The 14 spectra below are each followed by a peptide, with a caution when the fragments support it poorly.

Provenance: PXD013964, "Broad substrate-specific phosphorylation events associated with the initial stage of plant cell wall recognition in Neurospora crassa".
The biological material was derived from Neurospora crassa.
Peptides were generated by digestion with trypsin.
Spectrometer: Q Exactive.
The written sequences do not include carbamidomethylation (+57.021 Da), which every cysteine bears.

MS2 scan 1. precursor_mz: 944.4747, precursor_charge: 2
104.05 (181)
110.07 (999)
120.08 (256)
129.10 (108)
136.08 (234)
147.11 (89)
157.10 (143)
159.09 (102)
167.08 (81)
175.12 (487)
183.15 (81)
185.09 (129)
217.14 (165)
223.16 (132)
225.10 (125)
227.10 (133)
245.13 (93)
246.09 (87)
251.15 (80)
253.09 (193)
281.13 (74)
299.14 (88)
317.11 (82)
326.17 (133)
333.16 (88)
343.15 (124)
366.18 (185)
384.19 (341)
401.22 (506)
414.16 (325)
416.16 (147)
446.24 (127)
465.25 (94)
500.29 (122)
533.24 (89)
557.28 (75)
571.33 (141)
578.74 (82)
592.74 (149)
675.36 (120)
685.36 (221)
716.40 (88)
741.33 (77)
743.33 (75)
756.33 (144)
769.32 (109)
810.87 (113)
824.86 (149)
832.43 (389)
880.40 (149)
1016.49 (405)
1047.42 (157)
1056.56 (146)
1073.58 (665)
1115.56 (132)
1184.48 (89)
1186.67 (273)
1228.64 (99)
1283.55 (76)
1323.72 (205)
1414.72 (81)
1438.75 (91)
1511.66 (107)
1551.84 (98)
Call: MGATIWLVPEDICQVR (strong, 90%)
Modified residues: only the fixed ones
Elemental formula: C83H134N22O24S2
Precursor error: -1.8 ppm
From protein: Fimbrin (fim, Q7RVP7)
Measured neutral mass: 1886.935 Da
Interpreted peaks: 175.12 y(1) | 675.36 y(5) | 1016.49 y(8) | 1115.56 y(9) | 1228.64 y(10) | 1414.72 y(11) | 343.15 b(4)-H2O | 104.05 imm(M) | 159.09 imm(W)

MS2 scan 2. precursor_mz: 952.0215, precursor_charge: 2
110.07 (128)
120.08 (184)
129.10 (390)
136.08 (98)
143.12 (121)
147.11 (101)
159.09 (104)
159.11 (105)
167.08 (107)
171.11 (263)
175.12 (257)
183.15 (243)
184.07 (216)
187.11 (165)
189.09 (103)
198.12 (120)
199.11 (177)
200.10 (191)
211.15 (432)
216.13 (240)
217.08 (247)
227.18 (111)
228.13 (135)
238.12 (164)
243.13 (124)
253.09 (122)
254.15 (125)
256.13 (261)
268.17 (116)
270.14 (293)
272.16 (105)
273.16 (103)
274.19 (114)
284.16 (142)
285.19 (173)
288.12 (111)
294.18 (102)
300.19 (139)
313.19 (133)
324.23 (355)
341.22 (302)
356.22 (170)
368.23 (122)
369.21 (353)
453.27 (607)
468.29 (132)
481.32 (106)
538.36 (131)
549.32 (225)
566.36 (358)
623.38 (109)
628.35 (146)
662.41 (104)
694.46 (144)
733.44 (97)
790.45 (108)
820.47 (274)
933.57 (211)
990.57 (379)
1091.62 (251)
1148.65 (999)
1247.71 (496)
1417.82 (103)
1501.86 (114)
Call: TDAPTGLVGTGLSAIGGLFR (very strong, 99%)
Modified residues: none
Elemental formula: C84H139N23O27
Precursor error: +3.9 ppm
From protein: Signal recognition particle receptor subunit alpha homolog (NCU11187, A7UVV7)
Measured neutral mass: 1902.028 Da
Interpreted peaks: 175.12 y(1) | 549.32 y(5) | 662.41 y(6) | 733.44 y(7) | 820.47 y(8) | 990.57 y(10) | 1091.62 y(11) | 1148.65 y(12) | 1247.71 y(13) | 1417.82 y(15) | 217.08 b(2) | 288.12 b(3) | 1501.86 y(16)-NH3 | 189.09 a(2) | 228.13 IGG internal | 238.12 PTG-H2O internal | 254.15 TGL-H2O internal | 256.13 PTG internal | 270.14 APT internal | 272.16 TGL internal | 341.22 IGGL internal | 369.21 PTGL internal | 120.08 imm(F)

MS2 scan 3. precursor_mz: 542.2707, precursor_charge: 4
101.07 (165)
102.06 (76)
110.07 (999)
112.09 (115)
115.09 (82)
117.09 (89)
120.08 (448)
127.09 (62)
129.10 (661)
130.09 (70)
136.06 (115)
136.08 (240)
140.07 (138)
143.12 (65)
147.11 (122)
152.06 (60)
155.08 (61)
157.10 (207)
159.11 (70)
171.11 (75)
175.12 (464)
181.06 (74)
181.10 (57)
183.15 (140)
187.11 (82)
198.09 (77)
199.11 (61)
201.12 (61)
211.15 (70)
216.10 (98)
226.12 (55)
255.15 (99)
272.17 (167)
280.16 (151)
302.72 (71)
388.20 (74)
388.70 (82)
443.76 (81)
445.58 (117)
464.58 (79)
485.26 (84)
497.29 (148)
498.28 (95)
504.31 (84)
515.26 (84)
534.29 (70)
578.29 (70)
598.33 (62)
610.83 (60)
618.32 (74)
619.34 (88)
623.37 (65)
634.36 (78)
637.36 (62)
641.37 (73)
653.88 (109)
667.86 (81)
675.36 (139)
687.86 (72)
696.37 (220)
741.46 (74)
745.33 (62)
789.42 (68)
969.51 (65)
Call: KFSQSVGPGAVRPES[+79.9663]PMRR (strong, 90%)
Modified residues: phosphorylation on S15
Elemental formula: C89H149N30O29PS
Precursor error: -1.3 ppm
From protein: CAP-Gly domain-containing protein (NCU07400, Q7S1L4)
Measured neutral mass: 2165.054 Da
Interpreted peaks: 175.12 y(1) | 280.16 y(4)^2 | 187.11 y(4)^3 | 578.29 b(5) | 619.34 y(11)-H3PO4^2 | 667.86 y(12)-H3PO4^2 | 696.37 y(13)-H3PO4^2 | 789.42 y(15)-H3PO4^2 | 226.12 PGA internal | 101.07 imm(Q) | 102.06 imm(E) | 112.09 imm(R-NH3) | 120.08 imm(F)

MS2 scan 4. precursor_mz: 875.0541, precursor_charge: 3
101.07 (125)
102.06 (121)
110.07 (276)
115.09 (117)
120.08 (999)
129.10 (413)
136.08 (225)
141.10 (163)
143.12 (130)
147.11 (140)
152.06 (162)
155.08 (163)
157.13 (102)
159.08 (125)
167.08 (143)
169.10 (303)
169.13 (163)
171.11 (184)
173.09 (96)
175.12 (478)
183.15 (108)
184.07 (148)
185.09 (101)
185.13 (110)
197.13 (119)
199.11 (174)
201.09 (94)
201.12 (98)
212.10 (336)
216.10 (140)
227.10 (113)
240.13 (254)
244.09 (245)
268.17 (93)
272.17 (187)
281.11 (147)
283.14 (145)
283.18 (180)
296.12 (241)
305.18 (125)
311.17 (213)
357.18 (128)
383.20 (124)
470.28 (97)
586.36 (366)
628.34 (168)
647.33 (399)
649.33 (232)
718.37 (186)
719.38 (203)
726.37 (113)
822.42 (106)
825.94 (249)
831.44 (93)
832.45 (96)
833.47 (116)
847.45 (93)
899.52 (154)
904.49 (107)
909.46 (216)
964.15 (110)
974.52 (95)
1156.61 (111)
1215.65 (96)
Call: TPNGDTRPMS[+79.9663]PMSYVSGHGTPTPR (weak, 50%); alternatively TPNGDTRPMSPMS[+79.9663]YVSGHGTPTPR (very weak, 20%); alternatively TPNGDTRPMSPMSY[+79.9663]VSGHGTPTPR (very weak, 10%); alternatively TPNGDT[+79.9663]RPMSPMSYVSGHGTPTPR (very weak, 5%)
From protein: AMI1 protein (eat-3, Q7SDY4)
Measured neutral mass: 2622.140 Da
Interpreted peaks for the first candidate: 175.12 y(1) | 272.17 y(2) | 470.28 y(4) | 628.34 y(6) | 383.20 y(7)^2 | 822.42 y(8) | 909.46 y(9) | 199.11 b(2) | 296.12 b(3)-NH3 | 171.11 a(2) | 357.18 GTPT internal | 110.07 imm(H) | 136.08 imm(Y)

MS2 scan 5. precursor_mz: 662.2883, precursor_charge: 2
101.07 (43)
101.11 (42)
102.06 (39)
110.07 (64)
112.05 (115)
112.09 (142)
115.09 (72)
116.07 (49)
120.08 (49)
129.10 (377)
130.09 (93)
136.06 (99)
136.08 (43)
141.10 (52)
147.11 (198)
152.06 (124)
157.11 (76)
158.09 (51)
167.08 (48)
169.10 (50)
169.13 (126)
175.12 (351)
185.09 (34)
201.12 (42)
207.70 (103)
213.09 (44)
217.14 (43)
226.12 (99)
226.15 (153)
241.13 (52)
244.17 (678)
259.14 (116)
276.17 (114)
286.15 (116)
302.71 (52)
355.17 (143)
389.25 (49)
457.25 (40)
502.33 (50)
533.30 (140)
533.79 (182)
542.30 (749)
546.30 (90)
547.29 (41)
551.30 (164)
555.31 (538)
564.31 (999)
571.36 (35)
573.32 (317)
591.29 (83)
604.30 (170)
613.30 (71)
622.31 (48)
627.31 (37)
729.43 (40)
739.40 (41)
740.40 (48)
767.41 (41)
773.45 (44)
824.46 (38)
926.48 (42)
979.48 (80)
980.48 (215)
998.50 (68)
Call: RES[+79.9663]TTS[+79.9663]LITR (moderate, 70%); alternatively RES[+79.9663]TT[+79.9663]SLITR (very weak, 10%); alternatively RES[+79.9663]T[+79.9663]TSLITR (very weak, 10%)
From protein: non-specific serine/threonine protein kinase (stk-40, Q7SBQ8)
Measured neutral mass: 1322.562 Da
Interpreted peaks for the first candidate: 175.12 y(1) | 276.17 y(2) | 389.25 y(3) | 502.33 y(4) | 286.15 b(2) | 157.11 y(1)-H2O | 158.09 y(1)-NH3 | 259.14 y(2)-NH3 | 571.36 y(5)-H3PO4 | 773.45 y(7)-H3PO4 | 355.17 b(3)-H3PO4 | 613.30 prec-H3PO4^2 | 102.06 imm(E) | 112.09 imm(R-NH3)

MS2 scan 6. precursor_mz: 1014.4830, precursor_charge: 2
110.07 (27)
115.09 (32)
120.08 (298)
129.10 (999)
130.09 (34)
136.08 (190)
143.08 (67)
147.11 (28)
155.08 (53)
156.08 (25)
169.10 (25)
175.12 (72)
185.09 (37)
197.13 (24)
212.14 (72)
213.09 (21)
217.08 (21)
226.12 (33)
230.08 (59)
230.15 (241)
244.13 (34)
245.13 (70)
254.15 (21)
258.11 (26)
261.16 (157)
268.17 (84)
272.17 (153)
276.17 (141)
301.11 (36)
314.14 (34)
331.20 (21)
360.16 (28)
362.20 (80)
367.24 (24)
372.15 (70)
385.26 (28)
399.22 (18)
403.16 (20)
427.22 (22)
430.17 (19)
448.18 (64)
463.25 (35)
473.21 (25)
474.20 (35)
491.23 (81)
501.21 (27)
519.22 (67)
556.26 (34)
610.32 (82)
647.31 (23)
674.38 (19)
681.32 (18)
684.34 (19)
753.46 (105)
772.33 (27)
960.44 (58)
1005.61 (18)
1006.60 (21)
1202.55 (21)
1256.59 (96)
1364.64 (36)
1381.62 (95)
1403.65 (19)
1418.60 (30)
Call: AADGGFKPTDLETDFTTKN (very strong, 99%)
Modified residues: none
Elemental formula: C88H134N22O33
Precursor error: +1.5 ppm
From protein: Copper resistance protein Crd2 (NCU05512, Q7S6S7)
Measured neutral mass: 2026.951 Da
Interpreted peaks: 261.16 y(2) | 362.20 y(3) | 463.25 y(4) | 610.32 y(5) | 143.08 b(2) | 258.11 b(3) | 372.15 b(5) | 519.22 b(6) | 647.31 b(7) | 960.44 b(10) | 244.13 y(2)-NH3 | 501.21 b(6)-H2O | 115.09 a(2) | 491.23 a(6) | 230.08 DGG internal | 301.11 ADGG internal | 314.14 PTD internal | 331.20 TTK internal | 427.22 PTDL internal | 556.26 PTDLE internal | 120.08 imm(F)

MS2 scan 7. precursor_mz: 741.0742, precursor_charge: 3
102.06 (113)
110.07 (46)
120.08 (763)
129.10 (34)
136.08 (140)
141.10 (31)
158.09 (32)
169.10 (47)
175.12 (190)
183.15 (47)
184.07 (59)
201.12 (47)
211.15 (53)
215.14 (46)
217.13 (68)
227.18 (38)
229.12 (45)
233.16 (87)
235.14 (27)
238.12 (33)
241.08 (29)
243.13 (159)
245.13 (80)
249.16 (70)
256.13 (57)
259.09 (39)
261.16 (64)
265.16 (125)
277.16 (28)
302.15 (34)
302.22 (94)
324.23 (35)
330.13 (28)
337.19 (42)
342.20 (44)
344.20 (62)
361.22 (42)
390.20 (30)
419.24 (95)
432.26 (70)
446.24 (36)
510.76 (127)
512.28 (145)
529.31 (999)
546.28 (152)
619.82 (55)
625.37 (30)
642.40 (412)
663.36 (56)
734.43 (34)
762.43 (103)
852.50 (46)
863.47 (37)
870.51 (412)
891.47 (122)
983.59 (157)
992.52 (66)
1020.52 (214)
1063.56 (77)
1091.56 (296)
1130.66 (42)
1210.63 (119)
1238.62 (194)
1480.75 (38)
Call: VYRPFVEEAFLEVLPASVR (very strong, 99%)
Modified residues: none
Elemental formula: C105H161N25O28
Precursor error: +2.9 ppm
From protein: assimilatory sulfite reductase (NADPH) (cys-2, Q7RZE3)
Measured neutral mass: 2220.201 Da
Interpreted peaks: 175.12 y(1) | 361.22 y(3) | 432.26 y(4) | 529.31 y(5) | 265.16 y(5)^2 | 642.40 y(6) | 870.51 y(8) | 983.59 y(9) | 1130.66 y(10) | 419.24 b(3) | 663.36 b(5) | 762.43 b(6) | 891.47 b(7) | 446.24 b(7)^2 | 1020.52 b(8) | 510.76 b(8)^2 | 1091.56 b(9) | 546.28 b(9)^2 | 1238.62 b(10) | 619.82 b(10)^2 | 1480.75 b(12) | 158.09 y(1)-NH3 | 344.20 y(3)-NH3 | 512.28 y(5)-NH3 | 625.37 y(6)-NH3 | 852.50 y(8)-H2O | 245.13 b(2)-H2O | 235.14 a(2) | 734.43 a(6) | 863.47 a(7) | 1063.56 a(9) | 1210.63 a(10) | 141.10 PA-CO internal | 169.10 PA internal | 183.15 LP-CO internal | 201.12 VE-CO internal | 211.15 LP internal | 215.14 LE-CO internal | 229.12 VE internal | 233.16 FL-CO internal | 238.12 PAS-H2O internal | 241.08 EE-H2O internal | 243.13 LE internal | 256.13 PAS internal | 259.09 EE internal | 261.16 FL internal | 330.13 EEA internal | 342.20 LEV internal | 390.20 FLE internal | 102.06 imm(E) | 120.08 imm(F) | 136.08 imm(Y)

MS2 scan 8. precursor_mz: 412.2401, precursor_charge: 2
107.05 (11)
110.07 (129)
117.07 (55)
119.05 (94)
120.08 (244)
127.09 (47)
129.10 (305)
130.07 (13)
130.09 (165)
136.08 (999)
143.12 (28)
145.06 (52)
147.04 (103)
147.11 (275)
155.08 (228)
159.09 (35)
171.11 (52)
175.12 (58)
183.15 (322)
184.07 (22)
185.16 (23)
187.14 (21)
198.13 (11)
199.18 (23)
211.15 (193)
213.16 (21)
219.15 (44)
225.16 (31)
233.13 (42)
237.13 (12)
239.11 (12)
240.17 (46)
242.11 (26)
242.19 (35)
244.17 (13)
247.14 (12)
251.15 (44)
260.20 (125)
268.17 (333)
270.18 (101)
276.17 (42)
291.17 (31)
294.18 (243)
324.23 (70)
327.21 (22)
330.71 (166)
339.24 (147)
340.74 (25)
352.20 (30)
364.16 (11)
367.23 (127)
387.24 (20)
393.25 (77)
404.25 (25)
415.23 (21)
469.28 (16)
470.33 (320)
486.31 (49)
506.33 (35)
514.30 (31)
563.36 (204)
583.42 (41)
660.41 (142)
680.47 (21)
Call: YPGLVFK (very strong, 99%)
Modified residues: none
Elemental formula: C42H62N8O9
Precursor error: +2.0 ppm
From protein: Porphobilinogen deaminase (pda-1, Q6MW51)
Measured neutral mass: 822.466 Da
Interpreted peaks: 147.11 y(1) | 294.18 y(2) | 393.25 y(3) | 506.33 y(4) | 563.36 y(5) | 660.41 y(6) | 330.71 y(6)^2 | 129.10 y(1)-H2O | 130.09 y(1)-NH3 | 276.17 y(2)-H2O | 233.13 a(2) | 127.09 PG-CO internal | 143.12 GL-CO internal | 155.08 PG internal | 171.11 GL internal | 185.16 LV-CO internal | 213.16 LV internal | 219.15 VF-CO internal | 247.14 VF internal | 268.17 PGL internal | 270.18 GLV internal | 367.23 PGLV internal | 514.30 PGLVF internal | 120.08 imm(F) | 136.08 imm(Y)

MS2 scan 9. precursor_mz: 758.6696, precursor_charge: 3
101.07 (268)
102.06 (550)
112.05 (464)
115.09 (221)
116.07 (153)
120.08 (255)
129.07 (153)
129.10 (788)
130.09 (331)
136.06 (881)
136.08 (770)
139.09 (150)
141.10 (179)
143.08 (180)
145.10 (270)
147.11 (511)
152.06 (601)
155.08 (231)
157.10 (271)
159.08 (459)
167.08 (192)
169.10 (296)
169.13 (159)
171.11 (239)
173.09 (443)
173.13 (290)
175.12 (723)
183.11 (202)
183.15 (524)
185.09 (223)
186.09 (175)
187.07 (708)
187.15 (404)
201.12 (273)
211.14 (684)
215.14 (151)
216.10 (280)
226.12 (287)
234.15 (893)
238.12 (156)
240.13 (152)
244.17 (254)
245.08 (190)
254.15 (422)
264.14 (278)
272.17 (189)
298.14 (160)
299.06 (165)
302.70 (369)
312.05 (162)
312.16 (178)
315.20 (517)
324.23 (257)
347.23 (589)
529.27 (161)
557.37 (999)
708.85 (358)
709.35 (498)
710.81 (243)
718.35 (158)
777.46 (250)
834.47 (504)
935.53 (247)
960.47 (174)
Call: ATVGQNNGS[+79.9663]EDGETGGYPIISK (moderate, 80%)
Measured neutral mass: 2272.987 Da
Interpreted peaks: 147.11 y(1) | 234.15 y(2) | 347.23 y(3) | 557.37 y(5) | 777.46 y(7) | 834.47 y(8) | 935.53 y(9) | 173.09 b(2) | 129.10 y(1)-H2O | 130.09 y(1)-NH3 | 155.08 b(2)-H2O | 254.15 b(3)-H2O | 145.10 a(2) | 244.17 a(3) | 216.10 TGG internal | 324.23 PII internal | 101.07 imm(Q) | 102.06 imm(E) | 136.08 imm(Y)

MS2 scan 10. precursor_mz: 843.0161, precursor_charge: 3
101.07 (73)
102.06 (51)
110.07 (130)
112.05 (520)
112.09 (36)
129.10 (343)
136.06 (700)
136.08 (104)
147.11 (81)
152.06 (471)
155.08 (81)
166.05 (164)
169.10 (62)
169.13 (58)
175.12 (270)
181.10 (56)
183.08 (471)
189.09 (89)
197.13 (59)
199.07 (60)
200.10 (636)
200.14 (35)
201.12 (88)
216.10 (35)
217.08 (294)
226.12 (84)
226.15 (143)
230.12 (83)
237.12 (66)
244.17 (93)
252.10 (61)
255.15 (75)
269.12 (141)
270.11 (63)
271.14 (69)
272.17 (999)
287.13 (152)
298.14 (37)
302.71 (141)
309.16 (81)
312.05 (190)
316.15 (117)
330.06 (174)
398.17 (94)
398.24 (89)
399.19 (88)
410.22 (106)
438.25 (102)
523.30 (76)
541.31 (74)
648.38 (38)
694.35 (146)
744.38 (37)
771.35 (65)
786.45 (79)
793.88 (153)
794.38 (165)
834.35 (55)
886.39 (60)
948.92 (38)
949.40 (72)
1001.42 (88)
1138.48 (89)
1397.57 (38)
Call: AQSEVTQNGVNYHDDDDLSS[+79.9663]PR (moderate, 75%); alternatively AQSEVTQNGVNYHDDDDLS[+79.9663]SPR (very weak, 10%)
From protein: Uncharacterized protein (NCU01283, V5IMD1)
Measured neutral mass: 2526.026 Da
Interpreted peaks for the first candidate: 175.12 y(1) | 272.17 y(2) | 200.10 b(2) | 287.13 b(3) | 1001.42 b(18)^2 | 255.15 y(2)-NH3 | 541.31 y(5)-H3PO4 | 886.39 y(8)-H3PO4 | 1138.48 y(10)-H3PO4 | 183.08 b(2)-NH3 | 269.12 b(3)-H2O | 270.11 b(3)-NH3 | 398.17 b(4)-H2O | 271.14 NGV internal | 298.14 SEV-H2O internal | 316.15 SEV internal | 101.07 imm(Q) | 102.06 imm(E) | 110.07 imm(H) | 112.09 imm(R-NH3) | 136.08 imm(Y)

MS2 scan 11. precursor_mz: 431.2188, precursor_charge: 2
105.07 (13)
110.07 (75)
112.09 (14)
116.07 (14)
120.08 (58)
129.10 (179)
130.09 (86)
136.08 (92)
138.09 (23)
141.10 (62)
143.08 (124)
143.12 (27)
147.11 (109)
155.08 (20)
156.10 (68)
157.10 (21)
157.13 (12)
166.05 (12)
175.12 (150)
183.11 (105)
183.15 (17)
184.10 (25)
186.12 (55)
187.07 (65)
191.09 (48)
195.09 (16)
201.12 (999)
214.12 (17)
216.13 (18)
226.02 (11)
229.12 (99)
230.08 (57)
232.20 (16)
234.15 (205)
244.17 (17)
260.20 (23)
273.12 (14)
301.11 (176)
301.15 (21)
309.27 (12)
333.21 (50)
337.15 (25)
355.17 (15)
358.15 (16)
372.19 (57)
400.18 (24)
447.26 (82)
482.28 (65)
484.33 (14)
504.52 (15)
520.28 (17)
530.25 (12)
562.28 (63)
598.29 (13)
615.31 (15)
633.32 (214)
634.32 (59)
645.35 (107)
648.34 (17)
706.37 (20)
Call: DLADNVSK (very strong, 99%)
Modified residues: none
Elemental formula: C35H60N10O15
Precursor error: -1.1 ppm
From protein: Nucleolar protein 56 (NCU06943, Q7S0H3)
Measured neutral mass: 860.423 Da
Interpreted peaks: 147.11 y(1) | 234.15 y(2) | 333.21 y(3) | 447.26 y(4) | 562.28 y(5) | 633.32 y(6) | 229.12 b(2) | 129.10 y(1)-H2O | 130.09 y(1)-NH3 | 216.13 y(2)-H2O | 615.31 y(6)-H2O | 201.12 a(2) | 186.12 NV-CO internal | 187.07 AD internal | 214.12 NV internal | 230.08 DN internal | 301.11 ADN internal | 400.18 ADNV internal

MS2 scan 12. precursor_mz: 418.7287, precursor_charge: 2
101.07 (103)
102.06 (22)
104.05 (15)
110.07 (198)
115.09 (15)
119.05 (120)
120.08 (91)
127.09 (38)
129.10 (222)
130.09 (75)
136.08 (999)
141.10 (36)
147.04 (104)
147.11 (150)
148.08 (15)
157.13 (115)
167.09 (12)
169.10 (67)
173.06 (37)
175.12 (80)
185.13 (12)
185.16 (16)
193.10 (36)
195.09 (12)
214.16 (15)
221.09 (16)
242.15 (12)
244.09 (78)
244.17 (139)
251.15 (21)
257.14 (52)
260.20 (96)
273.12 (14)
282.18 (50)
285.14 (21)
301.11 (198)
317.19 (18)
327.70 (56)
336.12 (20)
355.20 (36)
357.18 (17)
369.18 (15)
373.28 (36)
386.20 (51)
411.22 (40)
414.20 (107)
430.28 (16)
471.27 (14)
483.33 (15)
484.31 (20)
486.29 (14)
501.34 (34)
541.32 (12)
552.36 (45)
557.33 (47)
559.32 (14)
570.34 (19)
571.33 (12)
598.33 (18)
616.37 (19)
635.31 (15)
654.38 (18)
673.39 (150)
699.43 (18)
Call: YGDQLLK (very strong, 99%)
Modified residues: none
Elemental formula: C38H61N9O12
Precursor error: -1.3 ppm
From protein: Eukaryotic translation initiation factor 3 subunit L (NCU06279, Q7SB62)
Measured neutral mass: 835.443 Da
Interpreted peaks: 147.11 y(1) | 260.20 y(2) | 373.28 y(3) | 501.34 y(4) | 616.37 y(5) | 673.39 y(6) | 221.09 b(2) | 336.12 b(3) | 129.10 y(1)-H2O | 130.09 y(1)-NH3 | 483.33 y(4)-H2O | 484.31 y(4)-NH3 | 193.10 a(2) | 301.11 GDQ internal | 357.18 DQL internal | 414.20 GDQL internal | 101.07 imm(Q) | 136.08 imm(Y)

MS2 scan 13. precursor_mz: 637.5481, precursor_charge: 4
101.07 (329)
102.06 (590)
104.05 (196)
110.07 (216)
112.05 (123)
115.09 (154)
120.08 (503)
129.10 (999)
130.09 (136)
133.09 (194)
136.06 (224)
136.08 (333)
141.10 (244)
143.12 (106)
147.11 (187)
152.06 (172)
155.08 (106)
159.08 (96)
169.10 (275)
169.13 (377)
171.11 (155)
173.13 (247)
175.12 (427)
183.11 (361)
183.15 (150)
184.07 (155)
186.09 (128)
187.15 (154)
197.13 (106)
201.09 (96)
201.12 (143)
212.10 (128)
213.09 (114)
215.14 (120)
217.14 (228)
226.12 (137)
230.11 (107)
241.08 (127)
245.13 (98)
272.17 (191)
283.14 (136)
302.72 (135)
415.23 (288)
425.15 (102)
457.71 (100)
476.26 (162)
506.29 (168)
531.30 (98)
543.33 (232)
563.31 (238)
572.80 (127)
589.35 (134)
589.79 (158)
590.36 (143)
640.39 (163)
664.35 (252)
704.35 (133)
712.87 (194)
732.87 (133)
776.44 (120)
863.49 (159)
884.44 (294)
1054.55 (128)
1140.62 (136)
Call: SRT[+79.9663]PM[+15.9949]TGQGAPAGGQGIGYTGPPHR (weak, 45%); alternatively S[+79.9663]RTPM[+15.9949]TGQGAPAGGQGIGYTGPPHR (weak, 40%)
From protein: RNP domain-containing protein (NCU02404, V5ILJ4)
Measured neutral mass: 2546.163 Da
Interpreted peaks for the first candidate: 175.12 y(1) | 506.29 y(4) | 563.31 y(5) | 664.35 y(6) | 884.44 y(8) | 1054.55 y(10) | 732.87 y(15)^2 | 425.15 b(3) | 245.13 y(4)-NH3^2 | 457.71 b(9)-H3PO4^2 | 186.09 AGG internal | 226.12 GAP internal | 283.14 PAGG internal | 101.07 imm(Q) | 104.05 imm(M) | 110.07 imm(H) | 136.08 imm(Y)

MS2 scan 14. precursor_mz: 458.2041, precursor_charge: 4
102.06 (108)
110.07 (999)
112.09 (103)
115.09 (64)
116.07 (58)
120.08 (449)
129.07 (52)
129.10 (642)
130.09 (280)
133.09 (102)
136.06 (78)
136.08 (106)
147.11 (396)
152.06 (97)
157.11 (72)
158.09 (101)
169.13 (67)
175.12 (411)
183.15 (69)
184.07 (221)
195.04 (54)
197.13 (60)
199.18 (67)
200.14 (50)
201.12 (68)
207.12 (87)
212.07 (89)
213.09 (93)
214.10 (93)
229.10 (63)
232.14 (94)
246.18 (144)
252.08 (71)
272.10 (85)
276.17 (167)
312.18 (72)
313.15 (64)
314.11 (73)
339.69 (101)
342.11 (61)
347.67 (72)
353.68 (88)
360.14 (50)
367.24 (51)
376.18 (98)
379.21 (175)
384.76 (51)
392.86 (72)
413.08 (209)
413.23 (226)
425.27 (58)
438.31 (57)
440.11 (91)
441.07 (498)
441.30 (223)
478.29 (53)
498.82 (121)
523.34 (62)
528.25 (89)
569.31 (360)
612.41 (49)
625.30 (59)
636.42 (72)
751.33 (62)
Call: RPLSDHSSTGS[+79.9663]PDHTR (strong, 90%)
Modified residues: phosphorylation on S11
Elemental formula: C70H113N26O30P
Precursor error: +1.1 ppm
From protein: EDC4-like protein pdc1 beta-propeller domain-containing protein (NCU05375, V5IPU5)
Measured neutral mass: 1828.787 Da
Interpreted peaks: 175.12 y(1) | 276.17 y(2) | 413.23 y(3) | 207.12 y(3)^2 | 528.25 y(4) | 625.30 y(5) | 313.15 y(5)^2 | 367.24 b(3) | 569.31 b(5) | 353.68 b(6)^2 | 157.11 y(1)-H2O | 158.09 y(1)-NH3 | 347.67 y(6)-H3PO4^2 | 376.18 y(7)-H3PO4^2 | 110.07 imm(H) | 112.09 imm(R-NH3)